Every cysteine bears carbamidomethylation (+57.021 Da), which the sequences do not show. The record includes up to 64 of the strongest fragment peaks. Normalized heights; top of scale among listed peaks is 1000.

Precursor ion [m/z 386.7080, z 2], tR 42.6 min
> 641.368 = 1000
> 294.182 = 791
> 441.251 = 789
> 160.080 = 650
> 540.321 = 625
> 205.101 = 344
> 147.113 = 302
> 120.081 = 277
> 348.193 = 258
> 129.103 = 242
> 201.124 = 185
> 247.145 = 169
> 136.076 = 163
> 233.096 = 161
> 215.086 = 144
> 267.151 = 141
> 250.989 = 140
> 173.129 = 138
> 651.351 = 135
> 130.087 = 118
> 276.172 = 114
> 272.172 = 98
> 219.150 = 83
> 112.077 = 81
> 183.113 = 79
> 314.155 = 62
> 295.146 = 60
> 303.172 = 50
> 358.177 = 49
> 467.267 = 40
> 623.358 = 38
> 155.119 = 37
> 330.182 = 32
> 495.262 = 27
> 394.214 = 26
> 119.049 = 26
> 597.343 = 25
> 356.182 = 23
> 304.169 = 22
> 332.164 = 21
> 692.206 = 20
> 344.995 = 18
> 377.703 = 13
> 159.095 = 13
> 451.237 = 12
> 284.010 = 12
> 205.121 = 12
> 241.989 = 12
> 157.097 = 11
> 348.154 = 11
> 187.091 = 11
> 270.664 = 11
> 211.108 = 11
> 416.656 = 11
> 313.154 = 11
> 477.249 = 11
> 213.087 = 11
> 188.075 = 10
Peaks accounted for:
ion	m/z
y1 +K	147.11
y2 +F	294.18
y3 +F	441.25
y4 +V	540.32
y4^2	270.66
y5 +T	641.37
b2 +MT	233.10
b3 +V	332.16
y1-H2O	129.10
y1-NH3	130.09
y2-H2O	276.17
y5-H2O	623.36
b2-H2O	215.09
b3-H2O	314.16
a2	205.10
a3	304.17
prec-H2O^2	377.70
int. TV-CO	173.13
int. TV-H2O	183.11
int. TV	201.12
int. VF-CO	219.15
int. VF	247.15
int. FF-CO	267.15
int. FF	295.15
int. TVF-H2O	330.18
int. TVF	348.19
int. VFF	394.21
int. TVFF	495.26
F immonium	120.08
Proposed peptide: MTVFFK - confident, 99%
Formula: C38H57N7O8S | Monoisotopic mass: 771.3989 Da | Cleavages seen: 5 of 5 | Precursor neutral mass: 771.401 Da | Order taken from the database: none

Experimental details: The sample comes from Homo sapiens. The protease here was trypsin. The data were collected using HCD fragmentation.